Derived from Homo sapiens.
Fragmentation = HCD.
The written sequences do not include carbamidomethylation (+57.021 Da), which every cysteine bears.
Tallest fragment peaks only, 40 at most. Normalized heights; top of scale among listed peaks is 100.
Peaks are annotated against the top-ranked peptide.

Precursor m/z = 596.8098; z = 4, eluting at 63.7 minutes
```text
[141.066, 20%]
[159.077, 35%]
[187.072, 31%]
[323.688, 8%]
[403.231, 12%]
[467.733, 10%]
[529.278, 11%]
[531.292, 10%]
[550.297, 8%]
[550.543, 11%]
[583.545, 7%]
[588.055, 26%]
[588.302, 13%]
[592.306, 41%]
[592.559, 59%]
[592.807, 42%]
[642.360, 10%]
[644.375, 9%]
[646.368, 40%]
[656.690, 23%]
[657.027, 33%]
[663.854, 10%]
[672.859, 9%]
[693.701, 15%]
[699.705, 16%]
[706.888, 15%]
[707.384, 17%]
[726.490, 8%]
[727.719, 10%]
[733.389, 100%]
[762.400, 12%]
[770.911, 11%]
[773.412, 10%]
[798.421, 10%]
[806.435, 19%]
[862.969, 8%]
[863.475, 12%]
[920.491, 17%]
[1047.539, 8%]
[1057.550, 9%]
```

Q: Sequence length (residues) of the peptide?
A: Residue count: 20.

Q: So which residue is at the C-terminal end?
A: Arginine, i.e. R.

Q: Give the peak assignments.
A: y3 403.231 | y4 531.292 | y5 644.375 | y6 773.412 | y7 920.491 | y8 1057.550 | y8^2+ 529.278 | y10^2+ 642.360 | y11^2+ 706.888 | y12^2+ 770.911 | y13^2+ 806.435 | y14^2+ 862.969 | y16^3+ 656.690 | y17^3+ 699.705 | y18^3+ 733.389 | y18^4+ 550.297 | b2 187.072 | y12-NH3^2+ 762.400 | a2 159.077 | prec-H2O^4+ 592.306 | prec-NH3^4+ 592.559 | y18^4+ M+1 550.543 | prec-NH3^4+ M+1 592.807 | y16^3+ M+1 657.027 | y11^2+ M+1 707.384 | y14^2+ M+1 863.475

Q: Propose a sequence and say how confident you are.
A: GETEDKLAQELIHFELQVER
Confidence: confident
Competing matches: none in contention